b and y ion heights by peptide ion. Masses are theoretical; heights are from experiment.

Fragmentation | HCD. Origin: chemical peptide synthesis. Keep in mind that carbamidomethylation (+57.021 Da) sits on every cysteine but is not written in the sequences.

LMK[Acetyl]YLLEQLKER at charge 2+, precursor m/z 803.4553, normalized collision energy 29
BEGIN PEAKS
1191.673;100 = y9,
681.393;81 = y10++,
802.442;59 = y6,
415.237;56 = b3,
1028.610;56 = y8,
915.526;48 = y7,
746.913;42 = y11++,
1361.779;28 = y10,
578.301;14 = b4,
304.162;13 = y2,
1174.654;12 = b9,
175.119;10 = y1,
432.257;10 = y3,
673.399;9 = y5,
245.132;8 = b2
END PEAKS

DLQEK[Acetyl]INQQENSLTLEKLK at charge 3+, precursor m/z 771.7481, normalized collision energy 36
BEGIN PEAKS
229.118;100 = b2,
731.466;80 = y6,
260.197;73 = y2,
388.292;73 = y3,
147.113;63 = y1,
630.419;59 = y5,
1174.668;59 = y10,
517.334;55 = y4,
357.177;53 = b3,
1045.625;51 = y9,
931.582;39 = y8,
1302.726;39 = y11,
486.219;32 = b4,
844.550;28 = y7,
1544.828;14 = y13
END PEAKS

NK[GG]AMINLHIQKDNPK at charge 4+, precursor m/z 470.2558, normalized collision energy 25
BEGIN PEAKS
660.375;100 = y11++,
603.833;87 = y10++,
725.895;37 = y12++,
357.188;30 = b2,
761.414;28 = y13++,
559.266;27 = b4,
428.225;25 = b3,
588.658;24 = y14+++,
507.945;18 = y13+++,
546.812;18 = y9++,
490.270;17 = y8++,
484.266;11 = y12+++,
440.586;9 = y11+++,
147.113;6 = y1,
729.389;6 = y6,
842.473;6 = y7,
244.166;5 = y2,
421.740;5 = y7++,
473.235;5 = y4,
672.350;5 = b5,
214.616;4 = b3++,
601.330;4 = y5,
639.343;4 = b10++,
786.393;4 = b6,
179.098;3 = b2++,
979.532;3 = y8,
280.136;2 = b4++,
327.182;2 = y8+++,
365.198;2 = y6++,
402.891;2 = y10+++
END PEAKS

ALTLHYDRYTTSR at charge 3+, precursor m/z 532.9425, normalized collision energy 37
BEGIN PEAKS
706.849;100 = y11++,
599.784;91 = y9++,
531.254;53 = y8++,
656.326;44 = y10++,
185.128;24 = b2,
392.209;22 = y6++,
175.119;14 = y1,
286.176;12 = b3,
627.310;11 = y5,
449.723;8 = y7++,
763.392;8 = y12++,
464.246;6 = y4,
783.411;5 = y6,
262.151;3 = y2,
363.199;3 = y3,
711.854;3 = b12++
END PEAKS

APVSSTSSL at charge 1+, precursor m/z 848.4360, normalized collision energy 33
BEGIN PEAKS
169.097;100 = b2,
355.198;70 = b4,
777.399;70 = y8,
268.166;58 = b3,
442.230;21 = b5,
219.134;18 = y2,
306.166;16 = y3,
543.277;14 = b6,
581.278;14 = y6,
717.341;11 = b8,
680.346;9 = y7,
407.214;7 = y4,
630.309;7 = b7,
494.246;6 = y5,
132.102;4 = y1
END PEAKS

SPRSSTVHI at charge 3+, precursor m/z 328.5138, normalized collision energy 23
BEGIN PEAKS
448.751;100 = y8++,
269.161;18 = y2,
400.225;16 = y7++,
715.373;9 = b7,
368.229;7 = y3,
469.277;7 = y4,
132.102;5 = y1,
214.616;3 = b4++,
426.720;3 = b8++,
428.225;3 = b4,
616.305;3 = b6,
171.100;2 = b3++,
258.132;2 = b5++,
341.193;2 = b3,
515.257;2 = b5,
556.309;2 = y5,
643.341;2 = y6
END PEAKS

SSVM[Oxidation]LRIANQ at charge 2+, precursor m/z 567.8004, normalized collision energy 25
BEGIN PEAKS
261.119;100 = y2,
874.482;100 = b8,
147.076;83 = y1,
861.461;83 = y7,
480.768;67 = y8++,
988.524;67 = b9,
601.342;50 = y5,
690.360;50 = b6,
714.426;50 = y6,
421.175;33 = b4,
494.766;33 = b9++,
534.259;33 = b5,
803.444;33 = b7,
175.071;17 = b2,
332.156;17 = y3,
445.241;17 = y4
END PEAKS

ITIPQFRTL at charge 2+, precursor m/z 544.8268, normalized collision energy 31
BEGIN PEAKS
761.430;100 = y6,
381.219;56 = y6++,
215.139;19 = b2,
874.515;11 = y7,
437.761;9 = y7++,
975.562;7 = y8,
536.319;6 = y4,
664.378;6 = y5
END PEAKS

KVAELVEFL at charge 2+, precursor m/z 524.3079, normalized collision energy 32
BEGIN PEAKS
769.445;100 = b7,
279.170;77 = y2,
132.102;67 = y1,
640.403;46 = b6,
541.334;41 = b5,
916.514;26 = b8,
428.250;6 = b4,
320.705;4 = b6++,
228.171;3 = b2,
299.208;3 = b3
END PEAKS